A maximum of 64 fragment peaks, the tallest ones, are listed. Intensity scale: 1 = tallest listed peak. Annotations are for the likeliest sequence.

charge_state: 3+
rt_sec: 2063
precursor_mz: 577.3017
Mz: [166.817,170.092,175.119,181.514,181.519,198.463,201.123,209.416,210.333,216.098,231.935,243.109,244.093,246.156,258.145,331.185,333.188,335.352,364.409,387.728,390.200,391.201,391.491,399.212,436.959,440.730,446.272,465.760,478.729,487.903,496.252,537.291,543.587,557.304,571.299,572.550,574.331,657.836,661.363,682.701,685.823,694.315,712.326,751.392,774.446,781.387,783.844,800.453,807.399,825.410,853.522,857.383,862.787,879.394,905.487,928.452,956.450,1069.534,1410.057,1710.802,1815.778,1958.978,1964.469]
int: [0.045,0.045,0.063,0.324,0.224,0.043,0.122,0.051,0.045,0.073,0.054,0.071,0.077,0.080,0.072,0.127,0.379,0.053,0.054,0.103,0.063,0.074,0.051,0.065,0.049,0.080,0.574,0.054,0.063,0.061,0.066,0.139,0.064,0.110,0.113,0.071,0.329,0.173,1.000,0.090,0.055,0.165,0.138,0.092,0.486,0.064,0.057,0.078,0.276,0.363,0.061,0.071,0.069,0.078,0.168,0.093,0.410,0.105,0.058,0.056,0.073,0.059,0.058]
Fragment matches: 175.119: y1+; 246.156: y2+; 333.188: y3+; 446.272: y4+; 574.331: y5+; 661.363: y6+; 331.185: y6++; 774.446: y7+; 387.728: y7++; 905.487: y8+; 751.392: y14++; 712.326: b7+; 825.410: b8+; 956.450: b9+; 478.729: b9++; 1069.534: b10+; 557.304: y5-NH3+; 694.315: b7-H2O+; 807.399: b8-H2O+; 201.123: a2+; 928.452: a9+; 571.299: precursor-H2O+++; 216.098: int SQ
Top hit: VESAHSTIMLSQLSAR
Confidence: 99%
Error: +0.2 ppm | Explained intensity: 64% | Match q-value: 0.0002 | Protein: Uncharacterized protein (CHLRE_03g171100v5, A0A2K3DX26) | Location: 83-98 | Precursor neutral mass: 1728.883 Da | Residues the ladder does not order: V1-E2, S3-T7

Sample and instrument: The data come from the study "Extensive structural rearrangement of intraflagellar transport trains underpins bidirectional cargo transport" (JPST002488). The biological source of the sample is Chlamydomonas reinhardtii. Sample details: strain: CC-4422 (dhc1b-3, mt+); genotype: dhc1b-3 temperature-sensitive dynein-2 heavy chain mutant; material: cilia; treatment: 34 °C for 10 hours, in situ DSSO cross-linking; medium: Tris-acetate-phosphate (TAP); extract: DSSO cross-linked peptides, size exclusion chromatography fraction; fraction: SEC C4. The peptides come from proteins digested with trypsin. Mass spectrometer: Orbitrap Eclipse.